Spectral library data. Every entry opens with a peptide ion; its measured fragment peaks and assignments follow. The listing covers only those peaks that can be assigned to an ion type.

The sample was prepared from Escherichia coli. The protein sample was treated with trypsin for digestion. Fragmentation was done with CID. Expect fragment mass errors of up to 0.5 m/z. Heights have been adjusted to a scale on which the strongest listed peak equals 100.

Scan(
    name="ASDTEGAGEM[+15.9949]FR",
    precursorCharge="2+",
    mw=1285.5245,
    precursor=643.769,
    msms=[(322.2,14,"y2"),(375.1,11,"b4"),(469.1,20,"y3"),(486.2,32,"b5-H2O"),(504.2,26,"b5"),(505.2,7,"b5 13C"),(507.4,6,"y9^2"),(543.2,53,"b6-H2O"),(561.2,10,"b6"),(564.7,17,"y10^2"),(598.2,16,"y4"),(608.2,8,"y11^2"),(614.2,30,"b7-H2O"),(632.2,39,"b7"),(633.2,7,"b7 13C"),(634.9,92,"parent-H2O^2"),(655.3,90,"y5"),(656.3,18,"y5 13C"),(671.3,5,"b8-H2O"),(689.3,6,"b8"),(726.4,24,"y6"),(727.3,9,"y6 13C"),(783.3,100,"y7"),(784.3,36,"y7 13C"),(800.3,6,"b9-H2O"),(818.3,12,"b9"),(912.4,31,"y8"),(913.4,9,"y8 13C"),(947.3,5,"b10-H2O"),(965.3,12,"b10"),(1013.5,11,"y9"),(1014.5,6,"y9 13C"),(1112.5,11,"b11")]
)
Match probability: 0.99

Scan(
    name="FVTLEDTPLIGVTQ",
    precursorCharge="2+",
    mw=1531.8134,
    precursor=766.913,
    msms=[(248.1,13,"y2"),(386.1,8,"y4-H2O"),(404.2,38,"y4"),(405.1,5,"y4 13C"),(517.2,9,"y5"),(518.1,4,"y5 13C"),(590.3,7,"b5"),(705.4,14,"b6"),(727.4,48,"y7"),(728.2,10,"y7 13C"),(757.9,20,"parent-H2O^2"),(788.4,7,"b7-H2O"),(806.4,38,"b7"),(807.4,10,"b7 13C"),(828.4,12,"y8"),(943.6,9,"y9"),(1016.5,14,"b9"),(1017.5,6,"b9 13C"),(1072.6,7,"y10"),(1111.5,7,"b10-H2O"),(1129.6,100,"b10"),(1130.6,31,"b10 13C"),(1186.6,6,"b11"),(1285.7,48,"b12"),(1286.7,25,"y12"),(1386.7,12,"b13"),(1387.7,6,"b13 13C")]
)
Match probability: 0.99

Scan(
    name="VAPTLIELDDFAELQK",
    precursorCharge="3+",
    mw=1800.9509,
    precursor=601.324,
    msms=[(388.2,14,"y3"),(482.3,16,"b5"),(517.3,37,"y4"),(518.3,10,"y4 13C"),(571.3,12,"y5-NH3"),(588.3,45,"y5"),(589.3,19,"y5 13C"),(643.4,28,"b12^2"),(724.4,16,"b7"),(735.4,16,"y6"),(764.5,27,"b14^2"),(816.6,100,"y14^2"),(850.4,11,"y7"),(965.4,17,"y8"),(1067.5,13,"b10")]
)
Match probability: 0.99

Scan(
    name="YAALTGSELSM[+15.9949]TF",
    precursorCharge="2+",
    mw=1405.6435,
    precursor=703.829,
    msms=[(267.1,16,"y2"),(306.2,13,"b3"),(391.2,5,"a4"),(419.2,9,"b4"),(483.2,8,"y4-H2O"),(501.1,23,"y4"),(520.1,11,"b5"),(577.2,7,"b6"),(614.3,12,"y5"),(615.2,6,"y5 13C"),(646.4,8,"b7-H2O"),(664.2,8,"b7"),(695.1,100,"parent-H2O^2"),(743.2,8,"y6"),(744.4,5,"y6 13C"),(775.4,5,"b8-H2O"),(793.3,11,"b8"),(794.3,6,"b8 13C"),(887.3,16,"y8"),(888.4,19,"b9-H2O"),(889.3,10,"b9-H2O 13C"),(906.4,35,"b9"),(907.5,18,"b9 13C"),(988.4,20,"y9"),(993.5,9,"b10"),(994.5,6,"b10 13C"),(1101.4,15,"y10"),(1102.5,12,"y10 13C"),(1140.5,16,"b11"),(1141.6,13,"b11 13C"),(1241.6,7,"b12")]
)
Match probability: 0.99